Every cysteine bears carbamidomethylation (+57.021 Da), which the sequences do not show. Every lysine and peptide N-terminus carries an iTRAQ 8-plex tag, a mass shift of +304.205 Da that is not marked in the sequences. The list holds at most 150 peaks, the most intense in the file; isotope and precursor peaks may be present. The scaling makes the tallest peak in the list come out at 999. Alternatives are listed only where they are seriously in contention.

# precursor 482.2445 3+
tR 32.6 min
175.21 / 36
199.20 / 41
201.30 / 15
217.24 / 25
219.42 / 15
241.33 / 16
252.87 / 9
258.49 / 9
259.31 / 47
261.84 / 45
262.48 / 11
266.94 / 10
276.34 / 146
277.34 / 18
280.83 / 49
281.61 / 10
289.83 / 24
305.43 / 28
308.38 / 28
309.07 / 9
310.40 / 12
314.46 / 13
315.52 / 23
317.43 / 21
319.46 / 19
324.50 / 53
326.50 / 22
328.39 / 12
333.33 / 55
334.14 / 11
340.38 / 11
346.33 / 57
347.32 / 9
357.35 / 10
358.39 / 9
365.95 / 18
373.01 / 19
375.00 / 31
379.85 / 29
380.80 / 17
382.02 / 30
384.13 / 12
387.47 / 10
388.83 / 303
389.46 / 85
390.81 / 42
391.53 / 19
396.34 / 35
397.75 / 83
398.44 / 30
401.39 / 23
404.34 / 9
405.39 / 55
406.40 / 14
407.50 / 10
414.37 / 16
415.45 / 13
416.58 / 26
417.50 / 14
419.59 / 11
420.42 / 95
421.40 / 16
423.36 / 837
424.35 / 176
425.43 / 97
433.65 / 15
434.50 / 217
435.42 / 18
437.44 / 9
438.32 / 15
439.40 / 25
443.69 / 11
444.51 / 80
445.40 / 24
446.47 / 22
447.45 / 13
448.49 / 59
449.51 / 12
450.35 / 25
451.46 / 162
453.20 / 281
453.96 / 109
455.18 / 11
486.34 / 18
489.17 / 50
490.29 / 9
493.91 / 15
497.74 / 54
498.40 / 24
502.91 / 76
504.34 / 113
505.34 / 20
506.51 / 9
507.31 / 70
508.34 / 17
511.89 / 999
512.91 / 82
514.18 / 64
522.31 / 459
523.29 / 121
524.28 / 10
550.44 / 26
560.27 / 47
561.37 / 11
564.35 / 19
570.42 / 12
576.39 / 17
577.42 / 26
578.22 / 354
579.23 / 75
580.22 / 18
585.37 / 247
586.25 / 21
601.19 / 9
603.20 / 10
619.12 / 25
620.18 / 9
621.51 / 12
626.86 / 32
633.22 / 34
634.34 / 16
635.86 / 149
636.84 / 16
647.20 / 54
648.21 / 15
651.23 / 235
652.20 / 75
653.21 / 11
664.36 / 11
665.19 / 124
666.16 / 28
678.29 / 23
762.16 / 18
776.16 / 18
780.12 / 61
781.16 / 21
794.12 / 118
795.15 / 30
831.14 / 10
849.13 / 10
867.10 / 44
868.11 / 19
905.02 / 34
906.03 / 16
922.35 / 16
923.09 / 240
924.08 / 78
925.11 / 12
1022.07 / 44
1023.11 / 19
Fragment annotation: y3 (423.36), y4 (522.31), y5 (651.23), y6(2+) (390.81), y7(2+) (434.50), b2 (507.31), b3 (578.22), b4 (665.19), b5 (794.12), b5(2+) (397.75), b7(2+) (511.89), b8(2+) (585.37), b9(2+) (635.86), b2-H2O (489.17), b3-H2O (560.27), b5-H2O(2+) (388.83), b6-H2O(2+) (453.20), y9-H2O(2+) or y4-H2O (504.34), y3 13C (424.35), b2-H2O 13C (490.29), b2 13C (508.34), y4 13C (523.29), b3-H2O 13C (561.37), b3 13C (579.23), y5 13C (652.20), b4 13C (666.16), b5 13C (795.15)
First choice: DSASEEVFTR, 99%
Mods: only the fixed ones; Chemical formula: C54[13C]7H97N16[15N]O23; Calculated monoisotopic mass: 1443.7148 Da; Error: -2.2 ppm; Backbone bonds with an ion: 8 of 9; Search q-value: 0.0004; From protein: Ubiquitin-protein ligase E3C (Ube3c, D3ZHB7); Protein positions: 415-424; Residues whose order the peaks leave open: D1-S2

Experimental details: Biological source: Rattus rattus. Experimental condition: material: INS-1E insulinoma cells; strain: INS-1E. Digested with trypsin. Instrument: LTQ Orbitrap Velos, CID. MS2 resolution: low (0.5 m/z tolerance).